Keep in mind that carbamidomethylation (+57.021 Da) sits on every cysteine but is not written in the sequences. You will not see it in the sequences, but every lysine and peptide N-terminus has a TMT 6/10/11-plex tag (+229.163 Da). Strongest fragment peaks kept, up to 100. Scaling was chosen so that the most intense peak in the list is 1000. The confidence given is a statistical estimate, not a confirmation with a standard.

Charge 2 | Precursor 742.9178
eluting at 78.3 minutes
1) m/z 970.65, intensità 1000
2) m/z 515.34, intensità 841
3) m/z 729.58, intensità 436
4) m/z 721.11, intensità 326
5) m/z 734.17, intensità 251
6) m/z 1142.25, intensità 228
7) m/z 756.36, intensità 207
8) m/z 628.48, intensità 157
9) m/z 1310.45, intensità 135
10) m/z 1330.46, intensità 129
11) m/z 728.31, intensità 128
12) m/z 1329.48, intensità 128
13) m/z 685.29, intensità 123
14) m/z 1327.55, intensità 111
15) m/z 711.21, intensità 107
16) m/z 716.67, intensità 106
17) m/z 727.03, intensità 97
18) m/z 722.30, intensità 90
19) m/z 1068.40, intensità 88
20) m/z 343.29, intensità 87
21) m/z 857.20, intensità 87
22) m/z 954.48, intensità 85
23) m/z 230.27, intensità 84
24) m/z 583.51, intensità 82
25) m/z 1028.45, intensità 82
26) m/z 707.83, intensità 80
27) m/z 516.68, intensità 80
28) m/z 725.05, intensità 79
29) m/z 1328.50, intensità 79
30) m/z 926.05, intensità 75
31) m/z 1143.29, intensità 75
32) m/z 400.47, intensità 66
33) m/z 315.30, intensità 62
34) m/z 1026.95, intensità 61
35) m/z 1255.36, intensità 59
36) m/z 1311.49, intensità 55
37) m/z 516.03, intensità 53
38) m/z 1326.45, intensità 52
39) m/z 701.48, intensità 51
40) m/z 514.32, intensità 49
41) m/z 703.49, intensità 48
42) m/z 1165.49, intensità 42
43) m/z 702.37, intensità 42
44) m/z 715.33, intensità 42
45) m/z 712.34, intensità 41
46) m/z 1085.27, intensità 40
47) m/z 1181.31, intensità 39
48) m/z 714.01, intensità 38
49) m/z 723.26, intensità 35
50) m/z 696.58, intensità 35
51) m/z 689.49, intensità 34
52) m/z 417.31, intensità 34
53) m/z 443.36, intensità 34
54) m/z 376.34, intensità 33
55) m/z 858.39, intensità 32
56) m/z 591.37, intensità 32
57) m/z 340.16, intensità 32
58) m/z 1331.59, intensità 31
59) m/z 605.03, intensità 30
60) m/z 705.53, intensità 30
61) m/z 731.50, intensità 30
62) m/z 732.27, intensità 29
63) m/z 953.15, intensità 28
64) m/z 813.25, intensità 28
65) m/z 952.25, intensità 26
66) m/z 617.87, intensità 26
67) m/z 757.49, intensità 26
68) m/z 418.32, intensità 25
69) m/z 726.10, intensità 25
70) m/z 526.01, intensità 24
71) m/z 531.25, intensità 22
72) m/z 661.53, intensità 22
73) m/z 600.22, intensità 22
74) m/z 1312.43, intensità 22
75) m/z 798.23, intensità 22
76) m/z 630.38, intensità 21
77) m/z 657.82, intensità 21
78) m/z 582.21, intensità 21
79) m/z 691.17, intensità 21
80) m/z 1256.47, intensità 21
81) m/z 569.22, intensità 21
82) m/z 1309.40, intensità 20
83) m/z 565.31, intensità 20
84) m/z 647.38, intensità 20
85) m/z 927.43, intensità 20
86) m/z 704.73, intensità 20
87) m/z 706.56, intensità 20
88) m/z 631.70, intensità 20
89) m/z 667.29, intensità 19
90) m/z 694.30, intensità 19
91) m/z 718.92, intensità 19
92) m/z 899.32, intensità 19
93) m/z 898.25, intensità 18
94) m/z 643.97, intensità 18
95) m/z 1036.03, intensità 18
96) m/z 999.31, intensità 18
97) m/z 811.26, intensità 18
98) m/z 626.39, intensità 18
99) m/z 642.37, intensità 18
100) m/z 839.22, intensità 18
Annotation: 970.65 -> y8 | 515.34 -> b3 | 729.58 -> b5 | 734.17 -> precursor-H2O 2+ | 1142.25 -> y10 | 756.36 -> y6 | 628.48 -> b4 | 1310.45 -> b10 | 711.21 -> b5-H2O | 1068.40 -> b8 or y9-NH3 | 343.29 -> b1 | 857.20 -> y7 | 954.48 -> b7 | 1143.29 -> y10 iso1 | 315.30 -> a1 | 1311.49 -> b10 iso1 | 514.32 -> y4-NH3 | 712.34 -> b5-H2O iso1 | 417.31 -> y3 | 858.39 -> y7 iso1 | 757.49 -> y6 iso1 | 531.25 -> y4
Peptide call: IGDLTPQNLER
Chance of being right: 0.99
Alternative assignments: nothing close
PTMs: only the fixed ones
Chemical formula: C61[13C]4H110N17[15N]O21
Matched intensity: 53%
Bonds covered: 7 of 10
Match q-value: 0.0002
Protein: Zinc finger protein 292 (ZNF292, O60281)
Location: 1013-1023
Taxon: Homo sapiens

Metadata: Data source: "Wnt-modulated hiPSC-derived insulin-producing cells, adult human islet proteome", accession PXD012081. Sample from Homo sapiens. Experimental condition: run type: fraction series; material: hiPSC-derived pancreatic endocrine cells and adult pancreatic islets (mixed in TMT pool); extract: basic pH reversed-phase peptide fraction. The digest was prepared with trypsin. The fragmentation method was CID, and the measurements were made on Orbitrap Fusion. Fragment masses are of low resolution, good to about 0.5 m/z.